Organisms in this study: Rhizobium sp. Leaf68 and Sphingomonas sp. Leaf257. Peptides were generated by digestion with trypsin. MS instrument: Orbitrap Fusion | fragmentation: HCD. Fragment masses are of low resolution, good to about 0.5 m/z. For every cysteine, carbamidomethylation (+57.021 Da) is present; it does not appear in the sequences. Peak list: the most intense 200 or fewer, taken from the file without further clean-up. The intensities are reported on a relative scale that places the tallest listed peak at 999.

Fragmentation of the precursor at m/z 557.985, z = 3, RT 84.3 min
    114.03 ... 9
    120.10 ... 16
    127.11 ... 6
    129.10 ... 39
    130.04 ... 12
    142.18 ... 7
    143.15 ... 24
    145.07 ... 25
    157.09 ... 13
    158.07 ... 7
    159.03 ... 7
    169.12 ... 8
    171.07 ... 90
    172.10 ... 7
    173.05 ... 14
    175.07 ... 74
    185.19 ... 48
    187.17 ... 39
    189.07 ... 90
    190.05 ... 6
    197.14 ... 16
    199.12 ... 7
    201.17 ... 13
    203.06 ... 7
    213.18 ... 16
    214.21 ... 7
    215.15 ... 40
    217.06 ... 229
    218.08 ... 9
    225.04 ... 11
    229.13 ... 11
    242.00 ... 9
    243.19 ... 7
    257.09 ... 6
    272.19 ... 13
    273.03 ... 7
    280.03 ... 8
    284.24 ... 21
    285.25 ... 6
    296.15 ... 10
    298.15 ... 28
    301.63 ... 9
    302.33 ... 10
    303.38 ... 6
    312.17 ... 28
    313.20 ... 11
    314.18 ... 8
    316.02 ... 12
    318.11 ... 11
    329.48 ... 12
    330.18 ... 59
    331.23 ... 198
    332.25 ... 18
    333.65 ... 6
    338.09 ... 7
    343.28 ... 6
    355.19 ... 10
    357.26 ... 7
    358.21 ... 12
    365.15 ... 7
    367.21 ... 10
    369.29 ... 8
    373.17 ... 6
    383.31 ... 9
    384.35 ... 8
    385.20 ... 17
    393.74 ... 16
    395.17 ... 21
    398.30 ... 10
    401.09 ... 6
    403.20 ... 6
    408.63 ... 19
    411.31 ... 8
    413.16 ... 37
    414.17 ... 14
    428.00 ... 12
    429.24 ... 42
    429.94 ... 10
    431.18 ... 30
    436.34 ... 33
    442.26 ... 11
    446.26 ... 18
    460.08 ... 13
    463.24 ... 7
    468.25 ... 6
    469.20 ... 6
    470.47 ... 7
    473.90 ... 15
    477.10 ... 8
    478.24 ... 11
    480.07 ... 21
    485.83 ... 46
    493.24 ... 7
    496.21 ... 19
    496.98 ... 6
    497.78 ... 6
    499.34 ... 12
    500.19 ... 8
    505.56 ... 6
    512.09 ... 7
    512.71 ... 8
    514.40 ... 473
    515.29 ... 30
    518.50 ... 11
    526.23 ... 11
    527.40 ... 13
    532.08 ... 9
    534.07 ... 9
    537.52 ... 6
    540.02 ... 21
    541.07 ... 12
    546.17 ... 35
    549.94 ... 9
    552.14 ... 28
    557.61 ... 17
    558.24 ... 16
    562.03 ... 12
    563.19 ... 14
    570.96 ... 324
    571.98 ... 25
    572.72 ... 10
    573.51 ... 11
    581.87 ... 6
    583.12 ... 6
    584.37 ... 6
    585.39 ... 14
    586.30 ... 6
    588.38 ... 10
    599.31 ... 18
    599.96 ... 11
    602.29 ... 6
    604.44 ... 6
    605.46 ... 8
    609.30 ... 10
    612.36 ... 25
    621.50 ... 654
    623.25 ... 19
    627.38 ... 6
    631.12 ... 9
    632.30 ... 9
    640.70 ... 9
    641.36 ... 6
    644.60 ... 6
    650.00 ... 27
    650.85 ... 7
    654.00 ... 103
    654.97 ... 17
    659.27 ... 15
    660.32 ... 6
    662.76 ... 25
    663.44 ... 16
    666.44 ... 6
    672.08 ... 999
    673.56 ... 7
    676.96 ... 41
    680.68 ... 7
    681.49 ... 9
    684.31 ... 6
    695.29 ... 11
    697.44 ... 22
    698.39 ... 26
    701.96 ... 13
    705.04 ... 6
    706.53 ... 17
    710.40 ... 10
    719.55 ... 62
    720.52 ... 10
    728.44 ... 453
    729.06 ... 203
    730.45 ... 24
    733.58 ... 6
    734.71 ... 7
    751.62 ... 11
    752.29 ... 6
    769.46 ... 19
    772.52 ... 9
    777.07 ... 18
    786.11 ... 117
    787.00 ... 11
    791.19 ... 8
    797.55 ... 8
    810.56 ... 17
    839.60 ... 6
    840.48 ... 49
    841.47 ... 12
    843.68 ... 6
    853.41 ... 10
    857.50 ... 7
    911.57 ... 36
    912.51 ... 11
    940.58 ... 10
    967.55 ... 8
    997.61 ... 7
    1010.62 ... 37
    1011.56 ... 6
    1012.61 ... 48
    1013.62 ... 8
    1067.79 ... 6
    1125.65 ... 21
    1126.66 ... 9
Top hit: TDLTTLGIAAIRDGVR, 99%
Mods: none
Elemental formula: C71H126N22O24
Monoisotopic mass: 1670.9315 Da
Intensity explained: 59%
Backbone bonds with an ion: 9 of 15
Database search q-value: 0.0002
Source protein: Glutamyl-tRNA(Gln) amidotransferase subunit A (gatA, A0ABU5LRS6)
Location: 2-17
Order taken from the database: I8-D13, G14-V15
Peaks accounted for:
ion	m/z
y1	175.07
a2	189.07
b2	217.06
b3-H2O	312.17
b3	330.18
y3	331.23
b4-H2O	413.16
b4-H2O isotope	414.17
b4	431.18
y9²⁺	485.83
y10²⁺	514.40
y11²⁺	570.96
y12-H2O²⁺	612.36
y12²⁺	621.50
y13²⁺	672.08
y6-H2O	697.44
y6-NH3	698.39
y14²⁺	728.44
y15²⁺	786.11
y8-NH3	840.48
y8-NH3 isotope	841.47